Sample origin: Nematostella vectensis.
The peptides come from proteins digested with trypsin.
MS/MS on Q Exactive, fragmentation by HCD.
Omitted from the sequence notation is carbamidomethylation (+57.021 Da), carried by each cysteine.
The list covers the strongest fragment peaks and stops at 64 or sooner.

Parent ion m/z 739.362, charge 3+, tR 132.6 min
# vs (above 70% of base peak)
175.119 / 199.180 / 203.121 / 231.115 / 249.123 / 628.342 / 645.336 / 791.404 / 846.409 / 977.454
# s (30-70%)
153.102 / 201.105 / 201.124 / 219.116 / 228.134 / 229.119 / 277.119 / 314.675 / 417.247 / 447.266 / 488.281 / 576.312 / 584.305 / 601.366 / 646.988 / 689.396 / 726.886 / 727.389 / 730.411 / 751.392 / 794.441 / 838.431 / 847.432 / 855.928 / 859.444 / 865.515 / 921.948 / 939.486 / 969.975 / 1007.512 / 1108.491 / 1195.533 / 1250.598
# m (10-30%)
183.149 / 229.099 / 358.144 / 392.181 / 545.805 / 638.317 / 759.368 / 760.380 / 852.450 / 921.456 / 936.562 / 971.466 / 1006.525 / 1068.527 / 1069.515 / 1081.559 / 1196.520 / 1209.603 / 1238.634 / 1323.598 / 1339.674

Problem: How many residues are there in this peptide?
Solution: Number of residues: 19.

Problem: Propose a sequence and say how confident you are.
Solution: QILDNPIVQSMMSNPELMR
Assignment confidence: highly likely

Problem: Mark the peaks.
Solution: 846.409 (y7), 645.336 (y5), 977.454 (y8), 175.119 (y1), 584.305 (b5), 1195.533 (y10), 794.441 (b7), 1108.491 (y9), 1323.598 (y11), 759.368 (y6)
Probably co-isolated: EFPMEELTGIESYLESGRK (3+), giving 277.119 (b2), 447.266 (y4), 576.312 (y5), 689.396 (y6), 939.486 (y8), 1068.527 (y9), 1238.634 (y11)